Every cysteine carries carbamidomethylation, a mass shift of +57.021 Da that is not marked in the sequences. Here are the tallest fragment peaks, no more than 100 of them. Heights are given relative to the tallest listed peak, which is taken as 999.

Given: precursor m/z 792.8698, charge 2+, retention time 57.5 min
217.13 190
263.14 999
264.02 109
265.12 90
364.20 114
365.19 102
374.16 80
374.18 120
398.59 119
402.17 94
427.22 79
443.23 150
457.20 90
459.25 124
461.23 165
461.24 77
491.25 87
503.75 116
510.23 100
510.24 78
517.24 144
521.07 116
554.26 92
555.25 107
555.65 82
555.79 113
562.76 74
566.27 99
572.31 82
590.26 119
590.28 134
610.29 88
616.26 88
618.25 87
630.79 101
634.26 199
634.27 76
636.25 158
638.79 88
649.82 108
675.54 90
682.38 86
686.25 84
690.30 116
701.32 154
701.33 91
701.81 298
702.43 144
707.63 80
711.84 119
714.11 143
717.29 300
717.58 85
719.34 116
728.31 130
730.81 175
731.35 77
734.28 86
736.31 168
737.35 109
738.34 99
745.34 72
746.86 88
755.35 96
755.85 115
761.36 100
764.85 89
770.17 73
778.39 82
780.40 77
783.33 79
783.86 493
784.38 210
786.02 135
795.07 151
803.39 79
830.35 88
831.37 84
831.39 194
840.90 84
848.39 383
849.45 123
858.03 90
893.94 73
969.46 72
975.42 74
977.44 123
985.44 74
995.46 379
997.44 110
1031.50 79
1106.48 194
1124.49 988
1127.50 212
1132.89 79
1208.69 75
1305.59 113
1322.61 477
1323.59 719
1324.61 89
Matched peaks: 263.14 is y2, 461.24 is y4, 590.28 is y5, 737.35 is y6, 265.12 is b2, 634.26 is b5, 848.39 is b7, 995.46 is b8, 1124.49 is b9, 562.76 is b9 2+, 1322.61 is b11, 443.23 is y4-H2O, 719.34 is y6-H2O, 616.26 is b5-H2O, 717.29 is b6-H2O, 977.44 is b8-H2O, 1106.48 is b9-H2O, 701.33 is b12-H2O 2+, 783.86 is prec-H2O 2+, 491.25 is int TIFE
Best candidate: TYMTHTIFEPTPF - very strong, 99%
Calculated monoisotopic mass: 1583.7330 Da | Share of listed intensity explained: 37% | Backbone bonds with an ion: 6 of 12 | Observed mass: 1583.725 Da | Residues whose order the peaks leave open: T1-Y2, M3-H5, T6-I7, P10-T11, P12-F13

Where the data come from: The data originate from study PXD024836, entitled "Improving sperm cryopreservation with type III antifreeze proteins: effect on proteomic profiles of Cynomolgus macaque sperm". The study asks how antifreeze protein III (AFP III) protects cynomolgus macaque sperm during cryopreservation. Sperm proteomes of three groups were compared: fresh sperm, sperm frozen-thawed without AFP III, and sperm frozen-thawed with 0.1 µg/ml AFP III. Experimental condition: organism: Macaca fascicularis; material: sperm. The digest was prepared with trypsin. The peptides were measured on timsTOF Pro.